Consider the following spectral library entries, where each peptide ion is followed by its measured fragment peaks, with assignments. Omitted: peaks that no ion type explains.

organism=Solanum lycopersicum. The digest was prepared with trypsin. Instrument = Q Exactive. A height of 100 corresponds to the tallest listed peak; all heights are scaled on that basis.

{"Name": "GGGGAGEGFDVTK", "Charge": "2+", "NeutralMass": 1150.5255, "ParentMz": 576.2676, "peaks": [[115.050, 11, "b2"], [120.081, 24, "Imm-F"], [129.103, 53, "y1-H2O"], [130.087, 14, "y1-NH3"], [147.113, 29, "y1"], [172.072, 23, "b3"], [201.099, 13, "a4"], [229.092, 43, "b4"], [248.159, 46, "y2"], [272.135, 43, "a5"], [300.129, 8, "b5"], [347.230, 12, "y3"], [462.254, 22, "y4"], [609.323, 7, "y5"], [666.348, 63, "y6"], [795.389, 9, "y7"], [852.408, 100, "y8"]]}
ID confidence: 0.99

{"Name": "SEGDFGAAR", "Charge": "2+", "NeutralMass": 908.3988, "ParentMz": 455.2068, "peaks": [[120.081, 74, "Imm-F"], [175.120, 35, "y1"], [189.087, 100, "a2"], [217.082, 51, "b2"], [374.216, 24, "y4"], [521.284, 91, "y5"], [693.331, 81, "y7"]]}
ID confidence: 0.99

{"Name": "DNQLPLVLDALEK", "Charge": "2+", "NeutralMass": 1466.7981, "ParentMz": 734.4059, "peaks": [[129.102, 3, "y1-H2O"], [147.113, 2, "y1"], [183.149, 5, "int(LP-CO)"], [211.144, 9, "int(LP)"], [212.066, 2, "b2-H2O"], [213.051, 3, "b2-NH3"], [214.155, 4, "int(QL-CO)"], [230.077, 23, "b2"], [242.151, 2, "int(QL)"], [310.211, 12, "int(PLV)"], [330.141, 3, "a3"], [340.125, 6, "b3-H2O"], [341.109, 16, "b3-NH3"], [358.136, 57, "b3"], [389.238, 2, "y3"], [423.295, 2, "int(LPLV)"], [454.193, 2, "b4-NH3"], [460.277, 8, "y4"], [471.219, 9, "b4"], [499.302, 3, "y9++"], [538.324, 8, "int(PLVLD)"], [575.302, 8, "y5"], [609.364, 11, "int(PLVLDA)"], [688.388, 14, "y6"], [787.456, 9, "y7"], [900.542, 2, "y8"], [997.592, 100, "y9"], [1110.679, 9, "y10"]]}
ID confidence: 0.99

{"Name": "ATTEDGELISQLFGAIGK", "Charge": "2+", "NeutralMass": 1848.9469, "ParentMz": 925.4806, "peaks": [[120.081, 12, "Imm-F"], [129.103, 22, "y1-H2O"], [130.086, 8, "y1-NH3"], [145.097, 12, "a2"], [147.113, 14, "y1"], [155.081, 9, "b2-H2O"], [173.093, 27, "b2"], [185.092, 11, "int(TT-H2O)"], [186.123, 22, "y2-H2O"], [187.071, 9, "int(GE)"], [201.123, 8, "int(IS)"], [203.103, 14, "int(TT)"], [204.135, 66, "y2"], [213.087, 9, "int(TE-H2O)"], [231.097, 16, "int(TE)"], [256.129, 33, "b3-H2O"], [276.136, 3, "int(FGA)"], [300.156, 7, "int(GEL)"], [302.099, 12, "int(EDG)"], [317.218, 38, "y3"], [328.115, 5, "int(TED-H2O)"], [329.182, 5, "int(ISQ)"], [346.125, 19, "int(TED)"], [385.175, 8, "b4-H2O"], [388.256, 13, "y4"], [389.217, 5, "int(QLF)"], [415.183, 10, "int(DGEL)"], [445.277, 50, "y5"], [500.194, 3, "b5-H2O"], [518.211, 4, "b5"], [557.220, 8, "b6-H2O"], [592.347, 47, "y6"], [686.264, 13, "b7-H2O"], [704.267, 15, "b7"], [705.431, 22, "y7"], [799.343, 16, "b8-H2O"], [816.466, 4, "y8-NH3"], [817.362, 12, "b8"], [833.487, 13, "y8"], [912.438, 3, "b9-H2O"], [920.520, 100, "y9"], [1033.606, 64, "y10"], [1146.690, 40, "y11"], [1275.741, 8, "y12"], [1332.754, 21, "y13"], [1447.785, 23, "y14"], [1576.832, 4, "y15"]]}
ID confidence: 0.99